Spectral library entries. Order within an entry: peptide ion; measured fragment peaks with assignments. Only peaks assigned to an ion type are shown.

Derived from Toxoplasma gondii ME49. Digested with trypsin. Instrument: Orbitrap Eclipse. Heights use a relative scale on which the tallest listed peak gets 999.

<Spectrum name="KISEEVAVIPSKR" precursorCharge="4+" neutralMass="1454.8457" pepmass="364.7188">
<x>102.054 175.118 244.153 390.246 470.274 487.298 559.307 587.305 600.383 699.452</x>
<I>107 256 152 97 84 999 49 88 204 81</I>
<assignment>"immonium E" "y1" "y4^2" "y3" "y4-NH3" "y4" "a5" "b5" "y5" "y6"</assignment>
</Spectrum>
P(correct): 99%

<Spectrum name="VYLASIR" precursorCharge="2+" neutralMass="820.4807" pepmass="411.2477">
<x>72.081 86.096 136.076 158.092 173.129 175.119 201.123 235.144 249.160 254.150 263.139 271.177 272.162 277.155 288.203 358.209 375.235 429.247 446.273 541.345 542.330 559.357 722.419</x>
<I>354 284 857 39 53 192 48 527 63 49 142 67 32 32 35 63 96 39 405 28 35 999 367</I>
<assignment>"immonium V" "immonium L/I" "immonium Y" "y1-NH3" "internal SI-CO" "y1" "internal SI" "a2" "internal YL-CO" "internal LAS-H2O" "b2" "y2-NH3" "internal LAS" "internal YL" "y2" "b3-H2O" "y3" "b4-H2O" "y4" "y5-H2O" "y5-NH3" "y5" "y6"</assignment>
</Spectrum>
P(correct): 99%

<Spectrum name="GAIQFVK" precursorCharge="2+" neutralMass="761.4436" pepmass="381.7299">
<x>72.081 84.044 84.080 86.096 101.071 120.080 129.065 129.102 130.086 147.113 242.150 246.181 248.139 261.156 276.134 375.203 389.219 393.250 503.297 504.282 521.307 634.390</x>
<I>143 38 142 999 397 445 124 184 159 309 217 127 61 38 61 60 129 147 95 233 171 119</I>
<assignment>"immonium V" "immonium Q-NH3" "immonium K-NH3" "immonium L/I" "a2" "immonium F" "b2" "y1-H2O" "y1-NH3" "y1" "b3" "y2" "internal QF-CO" "y4^2" "internal QF" "internal QFV" "internal IQF" "y3" "y4-H2O" "y4-NH3" "y4" "y5"</assignment>
</Spectrum>
P(correct): 99%

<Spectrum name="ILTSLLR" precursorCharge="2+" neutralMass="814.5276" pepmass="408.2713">
<x>86.096 158.092 171.077 175.119 187.144 189.087 199.181 201.124 215.139 227.176 271.177 284.161 288.204 302.172 342.725 384.262 401.287 488.319 571.355 572.344 589.367 684.440 702.450</x>
<I>999 25 14 148 21 14 343 14 14 84 67 63 26 32 24 26 37 147 37 22 824 114 297</I>
<assignment>"immonium L/I" "y1-NH3" "internal TS-H2O" "y1" "internal LT-CO" "internal TS" "a2" "internal SL" "internal LT" "b2" "y2-NH3" "internal LTS-H2O" "y2" "internal LTS" "y6-H2O^2" "y3-NH3" "y3" "y4" "y5-H2O" "y5-NH3" "y5" "y6-H2O" "y6"</assignment>
</Spectrum>
P(correct): 99%